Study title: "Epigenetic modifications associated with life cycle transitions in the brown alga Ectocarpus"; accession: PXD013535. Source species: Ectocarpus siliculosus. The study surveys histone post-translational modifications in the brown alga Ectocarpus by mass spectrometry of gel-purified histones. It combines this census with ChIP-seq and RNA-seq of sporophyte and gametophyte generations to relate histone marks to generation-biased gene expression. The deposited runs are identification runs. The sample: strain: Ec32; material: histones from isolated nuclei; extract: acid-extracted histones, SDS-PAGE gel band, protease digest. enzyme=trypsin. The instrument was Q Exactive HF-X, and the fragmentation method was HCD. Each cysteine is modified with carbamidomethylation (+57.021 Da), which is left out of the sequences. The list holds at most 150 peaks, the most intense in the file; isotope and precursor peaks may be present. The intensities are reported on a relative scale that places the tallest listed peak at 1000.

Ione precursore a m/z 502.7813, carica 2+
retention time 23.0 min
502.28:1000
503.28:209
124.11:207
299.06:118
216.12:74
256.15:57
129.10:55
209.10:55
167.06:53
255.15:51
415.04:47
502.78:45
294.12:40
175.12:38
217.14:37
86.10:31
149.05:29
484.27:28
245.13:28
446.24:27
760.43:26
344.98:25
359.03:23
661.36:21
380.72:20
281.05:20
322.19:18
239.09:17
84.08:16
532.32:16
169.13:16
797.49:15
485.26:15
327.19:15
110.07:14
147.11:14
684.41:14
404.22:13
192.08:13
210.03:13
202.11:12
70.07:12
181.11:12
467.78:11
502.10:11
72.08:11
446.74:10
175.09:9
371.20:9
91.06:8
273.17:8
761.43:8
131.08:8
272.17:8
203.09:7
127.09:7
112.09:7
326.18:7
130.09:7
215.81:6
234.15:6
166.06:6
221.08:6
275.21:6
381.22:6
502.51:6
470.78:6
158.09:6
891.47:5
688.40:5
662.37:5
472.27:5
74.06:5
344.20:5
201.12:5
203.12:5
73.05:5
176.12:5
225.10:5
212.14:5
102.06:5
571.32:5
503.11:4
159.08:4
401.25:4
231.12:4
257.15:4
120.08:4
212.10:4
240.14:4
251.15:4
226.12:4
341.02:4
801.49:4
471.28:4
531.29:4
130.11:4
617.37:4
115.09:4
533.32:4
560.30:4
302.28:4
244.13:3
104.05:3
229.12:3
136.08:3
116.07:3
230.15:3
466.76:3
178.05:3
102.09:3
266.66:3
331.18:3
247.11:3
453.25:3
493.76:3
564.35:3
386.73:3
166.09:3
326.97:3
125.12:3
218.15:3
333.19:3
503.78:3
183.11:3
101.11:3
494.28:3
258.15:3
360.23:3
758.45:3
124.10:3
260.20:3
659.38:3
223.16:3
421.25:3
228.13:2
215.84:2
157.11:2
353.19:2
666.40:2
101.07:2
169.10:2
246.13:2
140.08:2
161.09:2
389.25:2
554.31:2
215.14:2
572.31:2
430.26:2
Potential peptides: {"IMVEKATGR": 0.99}
Chemical formula: C42H77N13O13S; Theoretical neutral mass: 1003.5485 Da; Bonds covered: 7 of 8; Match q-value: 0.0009; Source protein: RRM domain-containing protein (Esi_0079_0044, D7G6S0); Organism: Ectocarpus siliculosus; Observed mass: 1003.548 Da; Order taken from the database: T7-G8
Assignments: 72.08 immonium V, 74.06 immonium T, 84.08 immonium K-NH3, 86.10 immonium L/I, 101.11 immonium K, 102.06 immonium E, 104.05 immonium M, 112.09 immonium R-NH3, 157.11 y1-H2O, 158.09 y1-NH3, 175.12 y1, 176.12 y1 isotope, 217.14 a2, 245.13 b2, 266.66 y5^2+, 331.18 y6^2+, 333.19 y3, 344.20 b3, 380.72 y7^2+, 381.22 y7^2+ isotope, 404.22 y4, 446.24 y8^2+, 446.74 y8^2+ isotope, 502.78 p^2+, 532.32 y5, 533.32 y5 isotope, 661.36 y6, 662.37 y6 isotope, 760.43 y7, 761.43 y7 isotope, 891.47 y8
Likely also present: AHILSIHSK [z=2] - 147.11 y1, 209.10 b2, 234.15 y2, 322.19 b3, 371.20 y3, 571.32 y5, 684.41 y6, 797.49 y7